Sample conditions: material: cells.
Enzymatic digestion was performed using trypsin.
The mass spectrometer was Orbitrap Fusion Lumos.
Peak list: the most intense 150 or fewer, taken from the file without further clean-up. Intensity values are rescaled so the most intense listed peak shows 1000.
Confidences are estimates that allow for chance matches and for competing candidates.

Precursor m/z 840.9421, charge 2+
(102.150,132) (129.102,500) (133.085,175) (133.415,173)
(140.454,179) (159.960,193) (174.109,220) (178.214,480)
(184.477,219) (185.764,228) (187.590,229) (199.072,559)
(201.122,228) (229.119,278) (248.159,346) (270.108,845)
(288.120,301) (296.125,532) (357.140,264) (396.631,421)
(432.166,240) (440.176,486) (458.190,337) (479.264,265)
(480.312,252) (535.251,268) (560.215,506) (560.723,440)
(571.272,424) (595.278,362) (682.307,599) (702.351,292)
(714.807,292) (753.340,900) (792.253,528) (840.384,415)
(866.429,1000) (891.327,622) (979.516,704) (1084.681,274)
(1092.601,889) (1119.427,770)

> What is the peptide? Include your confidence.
{"DTASTIILLASSEMTK": "99%"}

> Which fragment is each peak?
y8 at 866.429 | y7 at 753.340 | y10 at 1092.601 | b3-H2O at 270.108 | y9 at 979.516 | y6 at 682.307 | b2-H2O at 199.072 | y1-H2O at 129.102 | b6-H2O at 571.272 | y5 at 595.278 | y2 at 248.159 | b5-H2O at 458.190 | b3 at 288.120 | b4-H2O at 357.140

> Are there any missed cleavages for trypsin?
None present.

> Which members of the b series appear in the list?
b3.

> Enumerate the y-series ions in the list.
y2, y5, y6, y7, y8, y9 and y10.

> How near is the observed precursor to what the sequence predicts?
That is an error of +2.7 ppm, since the calculated m/z is 840.9399.